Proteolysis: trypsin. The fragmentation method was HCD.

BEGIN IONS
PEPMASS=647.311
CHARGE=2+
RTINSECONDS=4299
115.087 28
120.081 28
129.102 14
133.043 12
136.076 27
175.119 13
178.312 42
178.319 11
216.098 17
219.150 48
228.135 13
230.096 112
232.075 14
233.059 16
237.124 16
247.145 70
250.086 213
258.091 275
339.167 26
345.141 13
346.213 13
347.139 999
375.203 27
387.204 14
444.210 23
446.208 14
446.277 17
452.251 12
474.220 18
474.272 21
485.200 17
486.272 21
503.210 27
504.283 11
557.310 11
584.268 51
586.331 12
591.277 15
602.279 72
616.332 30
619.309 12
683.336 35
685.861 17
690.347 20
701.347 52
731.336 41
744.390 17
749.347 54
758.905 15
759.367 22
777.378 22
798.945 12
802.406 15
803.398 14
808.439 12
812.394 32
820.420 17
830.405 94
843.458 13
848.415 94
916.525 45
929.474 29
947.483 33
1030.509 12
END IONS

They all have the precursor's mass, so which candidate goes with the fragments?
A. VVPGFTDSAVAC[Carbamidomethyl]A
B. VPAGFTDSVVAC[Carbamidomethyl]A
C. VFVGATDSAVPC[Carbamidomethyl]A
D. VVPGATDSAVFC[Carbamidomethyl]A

Final answer: C, VFVGATDSAVPC[Carbamidomethyl]A. Number of matched b and y ions: 2 for A, 1 for B, 10 for C and 1 for D.

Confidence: very strong
Ion assignments: 120.08 [imm(F)], 133.04 [imm(C(cam))], 219.15 [a(2)], 228.14 [int. VGA], 230.10 [int. PC[Carbamidomethyl]-CO], 232.08 [y(2)-H2O], 247.15 [b(2)], 250.09 [y(2)], 258.09 [int. PC[Carbamidomethyl]], 345.14 [int. GATD], 346.21 [b(3)], 347.14 [y(3)], 375.20 [int. FVGA], 446.21 [y(4)], 446.28 [a(5)], 474.27 [b(5)], 557.31 [b(6)-H2O], 690.35 [b(7)], 759.37 [b(8)-H2O], 777.38 [b(8)], 820.42 [a(9)], 830.41 [b(9)-H2O], 848.42 [b(9)], 929.47 [b(10)-H2O], 947.48 [b(10)]